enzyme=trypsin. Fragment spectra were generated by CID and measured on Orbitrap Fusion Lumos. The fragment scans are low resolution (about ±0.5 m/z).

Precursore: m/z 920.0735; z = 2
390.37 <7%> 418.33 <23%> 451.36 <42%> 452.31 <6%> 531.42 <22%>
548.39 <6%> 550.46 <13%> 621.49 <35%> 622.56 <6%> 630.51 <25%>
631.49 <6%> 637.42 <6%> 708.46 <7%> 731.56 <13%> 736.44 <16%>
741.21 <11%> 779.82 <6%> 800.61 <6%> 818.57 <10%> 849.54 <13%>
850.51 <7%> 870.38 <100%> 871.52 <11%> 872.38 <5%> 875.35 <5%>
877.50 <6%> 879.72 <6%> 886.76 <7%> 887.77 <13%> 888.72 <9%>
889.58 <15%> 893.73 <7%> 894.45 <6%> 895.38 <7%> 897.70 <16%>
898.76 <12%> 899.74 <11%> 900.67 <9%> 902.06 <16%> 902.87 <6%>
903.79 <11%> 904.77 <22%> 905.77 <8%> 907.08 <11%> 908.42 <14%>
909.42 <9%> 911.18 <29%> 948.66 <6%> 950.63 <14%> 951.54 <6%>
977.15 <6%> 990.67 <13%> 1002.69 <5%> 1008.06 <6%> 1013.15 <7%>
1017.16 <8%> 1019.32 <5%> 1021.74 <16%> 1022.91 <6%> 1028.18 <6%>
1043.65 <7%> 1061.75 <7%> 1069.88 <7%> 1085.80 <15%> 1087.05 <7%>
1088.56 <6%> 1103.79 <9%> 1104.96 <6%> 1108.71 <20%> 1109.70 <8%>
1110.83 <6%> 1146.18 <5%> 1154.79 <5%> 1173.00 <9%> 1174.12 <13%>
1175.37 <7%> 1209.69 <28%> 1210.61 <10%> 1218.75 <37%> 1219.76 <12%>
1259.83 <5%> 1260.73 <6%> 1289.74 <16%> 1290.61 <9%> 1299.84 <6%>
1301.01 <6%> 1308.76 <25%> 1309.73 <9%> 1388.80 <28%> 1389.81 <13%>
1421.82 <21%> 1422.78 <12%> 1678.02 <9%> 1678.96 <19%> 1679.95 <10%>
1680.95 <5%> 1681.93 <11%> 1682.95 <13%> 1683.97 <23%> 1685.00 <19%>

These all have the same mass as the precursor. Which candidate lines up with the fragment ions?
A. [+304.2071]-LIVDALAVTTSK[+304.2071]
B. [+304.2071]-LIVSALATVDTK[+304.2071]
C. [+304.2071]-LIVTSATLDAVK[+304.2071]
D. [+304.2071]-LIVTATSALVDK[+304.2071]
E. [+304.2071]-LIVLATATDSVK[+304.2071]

Chosen: C ([+304.2071]-LIVTSATLDAVK[+304.2071]). The matched b and y ions number 8 for A, 10 for B, 22 for C, 14 for D and 12 for E.

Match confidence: 99%
Peak assignments:
| m/z | ion |
|---|---|
| 451.36 | y1 +K[+304.2071] |
| 550.46 | y2 +V |
| 621.49 | y3 +A |
| 736.44 | y4 +D |
| 849.54 | y5 +L |
| 950.63 | y6 +T |
| 1021.74 | y7 +A |
| 1108.71 | y8 +S |
| 1209.69 | y9 +T |
| 1308.76 | y10 +V |
| 1421.82 | y11 +I |
| 418.33 | b1 +[+304.2071]-L |
| 531.42 | b2 +I |
| 630.51 | b3 +V |
| 731.56 | b4 +T |
| 818.57 | b5 +S |
| 889.58 | b6 +A |
| 990.67 | b7 +T |
| 1103.79 | b8 +L |
| 1218.75 | b9 +D |
| 1289.74 | b10 +A |
| 1388.80 | b11 +V |
| 800.61 | b5-18 |
| 1085.80 | b8-18 |
| 390.37 | a1 |
| 911.18 | precursor-18^2 |
| 452.31 | y1 13C |
| 622.56 | y3 13C |
| 631.49 | b3 13C |
| 850.51 | y5 13C |
| 951.54 | y6 13C |
| 1022.91 | y7 13C |
| 1104.96 | b8 13C |
| 1109.70 | y8 13C |
| 1210.61 | y9 13C |
| 1219.76 | b9 13C |
| 1290.61 | b10 13C |
| 1309.73 | y10 13C |
| 1389.81 | b11 13C |
| 1422.78 | y11 13C |